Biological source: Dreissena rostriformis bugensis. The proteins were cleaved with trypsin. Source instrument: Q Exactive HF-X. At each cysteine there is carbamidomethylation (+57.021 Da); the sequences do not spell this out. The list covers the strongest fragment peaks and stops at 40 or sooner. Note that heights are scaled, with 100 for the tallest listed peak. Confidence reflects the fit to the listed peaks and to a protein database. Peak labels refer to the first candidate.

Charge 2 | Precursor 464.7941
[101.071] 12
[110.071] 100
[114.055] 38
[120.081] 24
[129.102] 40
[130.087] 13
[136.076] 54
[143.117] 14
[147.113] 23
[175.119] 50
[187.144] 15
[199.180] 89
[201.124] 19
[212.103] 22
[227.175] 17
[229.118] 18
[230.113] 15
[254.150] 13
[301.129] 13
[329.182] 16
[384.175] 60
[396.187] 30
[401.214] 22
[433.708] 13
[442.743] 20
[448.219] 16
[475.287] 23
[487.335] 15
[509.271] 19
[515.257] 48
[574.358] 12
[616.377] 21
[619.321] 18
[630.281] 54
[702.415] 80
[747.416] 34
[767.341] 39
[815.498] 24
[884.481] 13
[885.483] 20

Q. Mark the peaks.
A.
  147.113 y(1) +K
  475.287 y(4) +TQV
  574.358 y(5) +V
  702.415 y(7) +GA
  815.498 y(8) +L
  227.175 b(2) +IL
  129.102 y(1)-H2O
  130.087 y(1)-NH3
  199.180 a(2)
  329.182 internal VTQ
  101.071 immonium Q

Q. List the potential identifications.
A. ILGAVTQVK (high)
Another precursor seems to contribute: QGIDLVHDNPER (3+), giving y(1) 175.119, y(3) 401.214, y(4) 515.257, y(5) 630.281, y(6) 767.341